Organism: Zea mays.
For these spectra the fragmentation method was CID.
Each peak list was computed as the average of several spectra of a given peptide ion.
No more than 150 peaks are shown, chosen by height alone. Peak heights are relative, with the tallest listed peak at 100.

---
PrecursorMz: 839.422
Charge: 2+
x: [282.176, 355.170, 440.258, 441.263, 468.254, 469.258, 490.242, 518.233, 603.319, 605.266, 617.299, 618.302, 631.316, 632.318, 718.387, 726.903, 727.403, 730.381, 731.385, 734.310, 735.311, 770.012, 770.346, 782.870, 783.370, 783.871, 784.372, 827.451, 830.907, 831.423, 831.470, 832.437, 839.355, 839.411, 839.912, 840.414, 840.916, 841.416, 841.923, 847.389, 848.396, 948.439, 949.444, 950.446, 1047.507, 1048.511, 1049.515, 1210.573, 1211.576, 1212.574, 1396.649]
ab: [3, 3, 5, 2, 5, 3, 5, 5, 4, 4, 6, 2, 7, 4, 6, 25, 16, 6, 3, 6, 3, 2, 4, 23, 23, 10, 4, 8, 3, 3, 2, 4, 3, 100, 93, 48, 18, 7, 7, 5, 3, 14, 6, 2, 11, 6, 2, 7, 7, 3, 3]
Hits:
- IPAWYVTLEDDLDK (confidence 99%)
Matched intensity: 85%
Bond coverage: 9 of 13
Assigned peaks:
* 490.242 = y4+
* 605.266 = y5+
* 734.310 = y6+
* 847.389 = y7+
* 948.439 = y8+
* 1047.507 = y9+
* 1210.573 = y10+
* 1396.649 = y11+
* 782.870 = y13++
* 282.176 = b3+
* 468.254 = b4+
* 631.316 = b5+
* 730.381 = b6+
* 831.423 = b7+
* 440.258 = a4+
* 603.319 = a5+
* 830.907 = precursor-NH3++
* 839.411 = precursor++
* 355.170 = PAW internal
* 518.233 = PAWY internal
* 617.299 = PAWYV internal
* 441.263 = a4+ isotope
* 469.258 = b4+ isotope
* 618.302 = PAWYV internal isotope
* 632.318 = b5+ isotope
* 731.385 = b6+ isotope
* 735.311 = y6+ isotope
* 783.370 = y13++ isotope
* 783.871 = y13++ 2nd isotope
* 784.372 = y13++ 3rd isotope
* 839.912 = precursor++ isotope
* 840.414 = precursor++ 2nd isotope
* 840.916 = precursor++ 3rd isotope
* 848.396 = y7+ isotope
* 949.444 = y8+ isotope
* 950.446 = y8+ 2nd isotope
* 1048.511 = y9+ isotope
* 1049.515 = y9+ 2nd isotope
* 1211.576 = y10+ isotope
* 1212.574 = y10+ 2nd isotope